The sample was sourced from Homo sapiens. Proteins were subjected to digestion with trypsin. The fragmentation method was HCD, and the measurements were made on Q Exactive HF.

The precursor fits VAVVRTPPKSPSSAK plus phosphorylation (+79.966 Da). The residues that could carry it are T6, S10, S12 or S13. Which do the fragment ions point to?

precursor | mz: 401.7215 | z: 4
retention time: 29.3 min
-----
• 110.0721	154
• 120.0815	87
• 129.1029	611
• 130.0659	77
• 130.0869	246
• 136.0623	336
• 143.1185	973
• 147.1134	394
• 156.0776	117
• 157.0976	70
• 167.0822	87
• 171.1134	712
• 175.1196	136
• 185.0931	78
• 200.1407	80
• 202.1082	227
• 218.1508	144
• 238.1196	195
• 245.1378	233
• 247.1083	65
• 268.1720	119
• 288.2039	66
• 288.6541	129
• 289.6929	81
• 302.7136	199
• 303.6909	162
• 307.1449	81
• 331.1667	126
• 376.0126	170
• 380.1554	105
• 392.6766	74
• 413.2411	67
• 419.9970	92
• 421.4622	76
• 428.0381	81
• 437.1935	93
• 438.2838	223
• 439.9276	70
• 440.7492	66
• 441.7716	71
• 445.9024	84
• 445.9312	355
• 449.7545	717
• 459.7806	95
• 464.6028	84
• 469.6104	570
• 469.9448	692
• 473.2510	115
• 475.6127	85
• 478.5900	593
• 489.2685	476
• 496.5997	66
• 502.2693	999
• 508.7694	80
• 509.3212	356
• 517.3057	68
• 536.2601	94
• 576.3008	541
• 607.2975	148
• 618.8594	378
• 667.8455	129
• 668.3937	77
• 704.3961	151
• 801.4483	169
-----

The location is T6: VAVVRT[Phospho]PPKSPSSAK. The evidence from y9 2+ at 449.7545, y6 at 576.3008 and y8 at 801.4483 fits T6 and not S10. The assignment to T6 agrees with y9 2+ at 449.7545, y5 at 489.2685 and y6 at 576.3008, while the assignment to S12 does not. Localization to T6 is in line with y9 2+ at 449.7545, y5 at 489.2685 and y6 at 576.3008; localization to S13 is not.

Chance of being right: 99%
Identified fragments:
147.1134  y1
218.1508  y2
489.2685  y5
245.1378  y5 2+
576.3008  y6
288.6541  y6 2+
704.3961  y7
801.4483  y8
449.7545  y9 2+
667.8455  y12 2+
478.5900  y13 3+
502.2693  y14 3+
171.1134  b2
129.1029  y1-H2O
130.0869  y1-NH3
200.1407  y2-H2O
440.7492  y9-H2O 2+
618.8594  y12-H3PO4 2+
668.3937  y13-H3PO4 2+
143.1185  a2
157.0976  int. SP-CO
167.0822  int. SP-H2O
185.0931  int. SP
437.1935  int. VRT[Phospho]
536.2601  int. VVRT[Phospho]